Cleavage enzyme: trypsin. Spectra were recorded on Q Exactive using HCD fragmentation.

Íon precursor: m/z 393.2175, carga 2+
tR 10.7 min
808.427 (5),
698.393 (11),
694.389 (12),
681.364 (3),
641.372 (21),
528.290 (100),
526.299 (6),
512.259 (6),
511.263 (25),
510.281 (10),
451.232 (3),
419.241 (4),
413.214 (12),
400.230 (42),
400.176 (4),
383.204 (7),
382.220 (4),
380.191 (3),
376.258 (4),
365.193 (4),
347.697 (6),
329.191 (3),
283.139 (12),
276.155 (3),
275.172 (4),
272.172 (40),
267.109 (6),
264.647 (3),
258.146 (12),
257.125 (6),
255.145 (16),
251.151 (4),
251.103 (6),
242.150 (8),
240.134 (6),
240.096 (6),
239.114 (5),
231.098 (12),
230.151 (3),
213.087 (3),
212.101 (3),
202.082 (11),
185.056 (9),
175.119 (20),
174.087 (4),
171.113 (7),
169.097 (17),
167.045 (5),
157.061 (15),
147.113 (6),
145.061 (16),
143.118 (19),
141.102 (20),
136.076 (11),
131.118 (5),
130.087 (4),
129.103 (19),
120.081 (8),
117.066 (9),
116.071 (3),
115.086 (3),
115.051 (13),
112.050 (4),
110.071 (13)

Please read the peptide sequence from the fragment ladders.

The precursor sits at m/z 393.2175 with charge 2+, so the neutral mass is 784.420 Da.

y ions, from the C-terminus, starting at water plus a proton (19.018):
y1 175.119: +156.101 = R
y2 272.172: +97.053 = P
y3 400.230: +128.058 = Q
y4 528.290: +128.060 = Q
y5 641.372: +113.082 = L/I
y6 698.393: +57.021 = G
Final y -> MH+: 87.03 = S

b ions, from the N-terminus, starting at a proton (1.007):
b2 145.061: +144.054 = possibly G + S (order not shown)
b3 258.146: +113.085 = L/I

Matched to SGLQQPR, 784.419 Da calc. The masses do not tell L from I, so that choice is not read from the ladders.

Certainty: 99%
Fragment assignments: a2 (117.066) | int. GL-CO (143.118) | b2 (145.061) | int. GL (171.113) | y1 (175.119) | a3 (230.151) | b3-H2O (240.134) | int. LQ (242.150) | y2-NH3 (255.145) | int. QQ (257.125) | b3 (258.146) | y4^2 (264.647) | y2 (272.172) | y3-H2O (382.220) | y3-NH3 (383.204) | y3 (400.230) | y4-H2O (510.281) | y4-NH3 (511.263) | y4 (528.290) | y5 (641.372) | y6-NH3 (681.364) | y6 (698.393)